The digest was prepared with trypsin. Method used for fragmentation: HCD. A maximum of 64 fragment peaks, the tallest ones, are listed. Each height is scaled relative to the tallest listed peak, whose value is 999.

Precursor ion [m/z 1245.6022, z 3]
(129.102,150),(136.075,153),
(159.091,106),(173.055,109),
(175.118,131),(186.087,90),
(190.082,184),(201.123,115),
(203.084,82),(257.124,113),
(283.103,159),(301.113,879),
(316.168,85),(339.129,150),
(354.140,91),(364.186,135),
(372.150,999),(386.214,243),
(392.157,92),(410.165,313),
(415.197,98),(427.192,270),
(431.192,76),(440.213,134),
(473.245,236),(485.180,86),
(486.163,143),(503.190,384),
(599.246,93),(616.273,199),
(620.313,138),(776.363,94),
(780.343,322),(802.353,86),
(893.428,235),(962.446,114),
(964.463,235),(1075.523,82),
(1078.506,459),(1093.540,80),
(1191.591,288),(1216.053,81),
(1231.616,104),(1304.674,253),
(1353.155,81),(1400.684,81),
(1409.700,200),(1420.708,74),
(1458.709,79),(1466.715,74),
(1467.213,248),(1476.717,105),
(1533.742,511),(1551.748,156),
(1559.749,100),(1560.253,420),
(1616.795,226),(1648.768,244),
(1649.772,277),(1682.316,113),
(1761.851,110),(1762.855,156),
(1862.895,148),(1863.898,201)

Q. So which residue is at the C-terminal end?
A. R = arginine.

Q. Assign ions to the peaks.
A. 175.118 (y1+ +R); 386.214 (y3+ +PN); 473.245 (y4+ +S); 620.313 (y5+ +F); 780.343 (y6+ +C[+57.0215]); 893.428 (y7+ +L); 964.463 (y8+ +A); 1078.506 (y9+ +N); 1191.591 (y10+ +I); 1304.674 (y11+ +I); 1476.717 (y13+ +GD); 1533.742 (y14+ +G); 1648.768 (y15+ +D); 1761.851 (y16+ +L); 1862.895 (y17+ +T); 1353.155 (y24++); 1409.700 (y25++ +L); 1467.213 (y26++ +D); 1560.253 (y27++ +W); 1616.795 (y28++ +L); 1682.316 (y29++ +M); 173.055 (b2+ +DG); 301.113 (b3+ +Q); 372.150 (b4+ +A); 503.190 (b5+ +M); 616.273 (b6+ +L); 802.353 (b7+ +W); 1216.053 (b22++); 1458.709 (y13-H2O+); 1400.684 (y25-H2O++); 283.103 (b3-H2O+); 354.140 (b4-H2O+); 485.180 (b5-H2O+); 486.163 (b5-NH3+); 599.246 (b6-NH3+); 186.087 (int. GQ); 203.084 (int. AM); 257.124 (int. GQA); 316.168 (int. AML); 415.197 (int. LWD); 136.075 (imm Y); 159.091 (imm W); 1649.772 (y15+ isotope); 1762.855 (y16+ isotope); 1863.898 (y17+ isotope)

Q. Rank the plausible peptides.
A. DGQAMLWDLN[+0.9840]EGKHLYTLDGGDIINALC[+57.0215]FSPNR - very high, 99%

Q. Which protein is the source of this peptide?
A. Small ribosomal subunit protein RACK1 (RACK1, P63244), residues 213 to 245.

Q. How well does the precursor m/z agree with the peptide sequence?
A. The deviation from the calculated m/z of 1245.5908 is +9.2 ppm.

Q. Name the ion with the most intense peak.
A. Ion: b4+. m/z: 372.150. Corresponds to the first 4 residues (DGQA), charge 1+.